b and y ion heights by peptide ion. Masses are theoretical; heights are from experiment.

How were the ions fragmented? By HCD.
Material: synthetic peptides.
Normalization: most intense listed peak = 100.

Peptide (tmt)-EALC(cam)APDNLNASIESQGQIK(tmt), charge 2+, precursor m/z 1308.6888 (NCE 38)
359.213; 49 [b1]
376.276; 65 [y1]
430.250; 69 [b2]
489.360; 33 [y2]
543.334; 65 [b3]
617.418; 13 [y3]
674.440; 43 [y4]
703.365; 100 [b4]
774.402; 64 [b5]
802.498; 13 [y5]
889.530; 41 [y6]
986.481; 31 [b7]
1018.573; 26 [y7]
1100.524; 17 [b8]
1131.657; 12 [y8]
1213.608; 8 [b9]
1218.689; 18 [y9]
1289.726; 10 [y10]
1327.651; 10 [b10]
1398.688; 4 [b11]
1403.769; 10 [y11]
1485.720; 5 [b12]
1516.853; 3 [y12]
1598.805; 2 [b13]
1630.896; 3 [y13]
1842.976; 3 [y15]

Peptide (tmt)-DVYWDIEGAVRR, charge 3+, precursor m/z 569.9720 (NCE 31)
175.119; 19 [y1]
279.677; 25 [y5²⁺]
331.220; 2 [y2]
344.198; 4 [y6²⁺]
345.197; 7 [b1]
400.741; 87 [y7²⁺]
430.288; 2 [y3]
444.266; 12 [b2]
458.254; 4 [y8²⁺]
501.326; 2 [y4]
551.294; 7 [y9²⁺]
558.347; 14 [y5]
607.329; 34 [b3]
632.825; 4 [y10²⁺]
682.359; 13 [y11²⁺]
687.390; 13 [y6]
767.399; 22 [b11²⁺]
793.408; 8 [b4]
800.474; 5 [y7]
908.435; 100 [b5]
915.501; 3 [y8]
1021.519; 7 [b6]
1150.562; 9 [b7]
1207.583; 1 [b8]

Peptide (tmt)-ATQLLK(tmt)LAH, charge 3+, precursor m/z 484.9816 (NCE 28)
156.077; 35 [y1]
227.114; 10 [y2]
340.198; 3 [y3]
349.232; 2 [y4²⁺]
402.255; 1 [b2]
405.774; 1 [y5²⁺]
530.314; 10 [b3]
557.373; 51 [b6²⁺]
613.915; 45 [b7²⁺]
643.398; 12 [b4]
649.434; 100 [b8²⁺]
697.456; 4 [y4]
756.482; 2 [b5]
810.540; 2 [y5]